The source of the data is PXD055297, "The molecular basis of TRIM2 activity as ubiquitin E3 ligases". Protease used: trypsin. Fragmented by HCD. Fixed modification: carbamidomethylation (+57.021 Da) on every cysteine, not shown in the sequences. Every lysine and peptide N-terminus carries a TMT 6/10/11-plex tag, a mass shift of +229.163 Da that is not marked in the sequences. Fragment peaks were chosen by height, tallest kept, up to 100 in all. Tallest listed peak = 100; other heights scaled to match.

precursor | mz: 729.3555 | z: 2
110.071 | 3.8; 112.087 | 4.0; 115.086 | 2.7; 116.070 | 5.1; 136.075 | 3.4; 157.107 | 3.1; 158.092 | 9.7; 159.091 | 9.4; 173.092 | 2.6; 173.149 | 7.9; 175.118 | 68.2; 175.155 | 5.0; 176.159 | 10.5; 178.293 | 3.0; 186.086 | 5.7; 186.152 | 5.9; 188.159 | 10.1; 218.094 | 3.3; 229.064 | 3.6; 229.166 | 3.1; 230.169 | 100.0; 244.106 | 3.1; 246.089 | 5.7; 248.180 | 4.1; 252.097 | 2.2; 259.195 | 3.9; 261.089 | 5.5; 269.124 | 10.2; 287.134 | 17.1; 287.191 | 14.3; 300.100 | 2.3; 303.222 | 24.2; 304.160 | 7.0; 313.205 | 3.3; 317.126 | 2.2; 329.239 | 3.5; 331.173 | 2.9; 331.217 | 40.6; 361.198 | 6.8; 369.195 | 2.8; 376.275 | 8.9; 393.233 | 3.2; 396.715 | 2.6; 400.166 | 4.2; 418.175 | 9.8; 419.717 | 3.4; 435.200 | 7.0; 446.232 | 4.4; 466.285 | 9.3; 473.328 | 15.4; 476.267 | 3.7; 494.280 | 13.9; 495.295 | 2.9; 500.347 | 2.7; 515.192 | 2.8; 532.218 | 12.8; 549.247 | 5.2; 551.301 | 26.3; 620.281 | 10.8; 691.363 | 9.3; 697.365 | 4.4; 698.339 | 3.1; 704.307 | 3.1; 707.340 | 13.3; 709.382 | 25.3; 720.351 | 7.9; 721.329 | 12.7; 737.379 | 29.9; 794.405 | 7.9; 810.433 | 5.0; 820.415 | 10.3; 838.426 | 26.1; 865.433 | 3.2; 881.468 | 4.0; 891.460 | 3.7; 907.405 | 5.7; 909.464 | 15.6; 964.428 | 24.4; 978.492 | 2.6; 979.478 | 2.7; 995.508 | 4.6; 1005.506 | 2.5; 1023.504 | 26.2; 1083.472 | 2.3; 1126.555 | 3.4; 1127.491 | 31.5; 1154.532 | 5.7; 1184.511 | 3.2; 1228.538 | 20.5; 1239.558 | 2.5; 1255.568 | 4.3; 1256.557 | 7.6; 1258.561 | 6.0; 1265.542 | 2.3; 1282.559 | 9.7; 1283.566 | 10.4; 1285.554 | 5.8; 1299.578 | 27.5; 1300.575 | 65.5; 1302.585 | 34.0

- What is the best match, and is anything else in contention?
  TYGWTANMER
Confidence: very strong

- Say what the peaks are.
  {"y1": 175.12, "y2": 304.16, "y3": 435.20, "y4": 549.25, "y5": 620.28, "y6": 721.33, "y7": 907.41, "y8": 964.43, "y9": 1127.49, "b1": 331.22, "b2": 494.28, "b3": 551.30, "b4": 737.38, "b5": 838.43, "b6": 909.46, "b7": 1023.50, "y1-H2O": 157.11, "y1-NH3": 158.09, "y2-NH3": 287.13, "y3-NH3": 418.18, "y4-NH3": 532.22, "y6-NH3": 704.31, "b2-H2O": 476.27, "b5-H2O": 820.42, "b6-H2O": 891.46, "a1": 303.22, "a2": 466.29, "a4": 709.38, "a5": 810.43, "a6": 881.47, "a7": 995.51, "precursor-H2O 2+": 720.35, "internal-TA": 173.09, "internal-AN": 186.09, "internal-NM-CO": 218.09, "internal-GW": 244.11, "internal-NM": 246.09, "internal-ME": 261.09, "internal-ANM": 317.13, "immonium R-NH3": 112.09, "immonium Y": 136.08, "immonium W": 159.09, "intact tag": 230.17}

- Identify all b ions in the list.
  b1, b2, b3, b4, b5, b6 and b7.

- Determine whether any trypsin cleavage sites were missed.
  The peptide contains none.